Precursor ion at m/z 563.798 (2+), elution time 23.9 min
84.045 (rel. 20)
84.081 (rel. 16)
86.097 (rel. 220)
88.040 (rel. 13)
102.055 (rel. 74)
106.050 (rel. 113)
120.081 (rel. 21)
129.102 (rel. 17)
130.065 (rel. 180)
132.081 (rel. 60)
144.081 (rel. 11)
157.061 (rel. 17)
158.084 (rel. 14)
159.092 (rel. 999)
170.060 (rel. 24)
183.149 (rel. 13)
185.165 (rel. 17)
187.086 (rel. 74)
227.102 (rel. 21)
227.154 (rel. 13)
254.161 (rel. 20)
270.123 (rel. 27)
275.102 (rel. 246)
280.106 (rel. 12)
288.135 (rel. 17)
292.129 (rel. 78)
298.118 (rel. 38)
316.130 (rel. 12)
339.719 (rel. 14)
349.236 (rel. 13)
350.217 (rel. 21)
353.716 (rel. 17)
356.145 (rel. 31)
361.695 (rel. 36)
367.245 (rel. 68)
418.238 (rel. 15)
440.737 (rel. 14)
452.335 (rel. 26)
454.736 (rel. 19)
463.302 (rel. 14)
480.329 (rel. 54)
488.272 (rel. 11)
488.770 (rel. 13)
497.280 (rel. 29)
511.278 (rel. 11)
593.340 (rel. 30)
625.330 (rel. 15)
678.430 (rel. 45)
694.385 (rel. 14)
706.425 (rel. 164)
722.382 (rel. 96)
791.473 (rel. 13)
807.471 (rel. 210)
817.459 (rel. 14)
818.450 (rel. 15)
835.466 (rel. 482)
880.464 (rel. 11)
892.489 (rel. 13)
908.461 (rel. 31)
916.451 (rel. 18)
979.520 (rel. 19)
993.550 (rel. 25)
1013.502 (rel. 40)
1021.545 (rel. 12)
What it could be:
- LPRLPEEWS: 0.99
Formula: C52H79N13O15
Monoisotopic mass: 1125.5819 Da
Matched intensity: 75%
Bonds covered: 7 of 8
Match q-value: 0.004
Source protein: Heat shock protein beta-1 (HSPB1, P04792)
Order not shown by the fragments: P5-E6
Annotated peaks:
159.092,imm. W
835.466,b7
86.097,imm. L/I
807.471,a7
706.425,b6
106.050,y1
722.382,int PRLPEE
292.129,y2
102.055,imm. E
367.245,b3
480.329,b4
678.430,a6
1013.502,y8
298.118,int EW-18
356.145,int PEE
593.340,int PRLPE
452.335,a4
993.550,a8
350.217,b3-17
227.102,int PE
84.045,imm. E-18
254.161,int PR
916.451,y7
288.135,int EW-28
353.716,b6^2+
418.238,b7^2+
818.450,b7-18 isotope
817.459,b7-18
463.302,b4-17
183.149,a2
349.236,b3-18
88.040,y1-18
1021.545,b8
316.130,int EW
511.278,b8^2+

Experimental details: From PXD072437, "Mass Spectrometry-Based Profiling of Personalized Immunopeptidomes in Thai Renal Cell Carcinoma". The material is from Homo sapiens. Sample conditions: material: kidney tumour tissue; clinical group: renal cell carcinoma; extract: HLA class I immunopeptides (W6/32 immunoprecipitation); fraction: 5. Enzyme: none (no digestion step). These spectra were measured on Q Exactive HF.